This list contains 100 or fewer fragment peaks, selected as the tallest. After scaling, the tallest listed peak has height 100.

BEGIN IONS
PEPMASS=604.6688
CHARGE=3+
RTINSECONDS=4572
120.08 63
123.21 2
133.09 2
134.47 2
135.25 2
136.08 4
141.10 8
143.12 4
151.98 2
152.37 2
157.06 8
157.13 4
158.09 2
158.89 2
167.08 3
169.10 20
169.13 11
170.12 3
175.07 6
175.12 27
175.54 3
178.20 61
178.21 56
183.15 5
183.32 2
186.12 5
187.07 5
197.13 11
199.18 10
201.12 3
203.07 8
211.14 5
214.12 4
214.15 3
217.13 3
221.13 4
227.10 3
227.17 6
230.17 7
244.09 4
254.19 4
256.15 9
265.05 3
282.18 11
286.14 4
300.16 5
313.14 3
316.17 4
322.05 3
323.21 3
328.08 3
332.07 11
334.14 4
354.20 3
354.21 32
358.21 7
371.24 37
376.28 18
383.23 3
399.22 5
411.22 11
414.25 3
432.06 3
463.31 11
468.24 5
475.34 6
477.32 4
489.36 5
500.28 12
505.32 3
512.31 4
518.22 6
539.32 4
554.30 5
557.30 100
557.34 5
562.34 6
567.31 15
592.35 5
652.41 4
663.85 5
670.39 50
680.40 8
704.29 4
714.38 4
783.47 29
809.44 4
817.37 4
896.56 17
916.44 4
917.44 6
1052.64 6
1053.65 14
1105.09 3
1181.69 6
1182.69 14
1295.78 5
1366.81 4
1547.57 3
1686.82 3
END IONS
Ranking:
* SDFPAIEGVLLLGEPVR (prob. 99%)
Mass error: +0.9 ppm
Taxon: Mus musculus
Neutral mass: 1810.985 Da
Order not shown by the fragments: S1-D2, F3-A5, P15-V16
Explained peaks:
y5	557.30
immonium F	120.08
y6	670.39
y3	371.24
y3-17	354.21
y7	783.47
y1	175.12
internal-PA	169.10
y8	896.56
internal-PAIEGV	567.31
y4	500.28
internal-PAI	282.18
internal-PAIE	411.22
internal-PV-28	169.13
internal-PV	197.13
internal-LL-28	199.18
b2	203.07
internal-PA-28	141.10
b5	518.22
y10	1052.64
y11	1181.69
internal-LL	227.17
a2	175.07
internal-IEG	300.16
y3(2+)	186.12
internal-EG	187.07
internal-IEGV	399.22
internal-PAIEG	468.24
b9	916.44
internal-EGV	286.14
b8	817.37
internal-FPA	316.17
internal-EP	227.10
y1-17	158.09

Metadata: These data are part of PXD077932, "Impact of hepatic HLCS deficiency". The sample originates from Mus musculus. Cleaved with trypsin. Acquired on Orbitrap Fusion Lumos with HCD.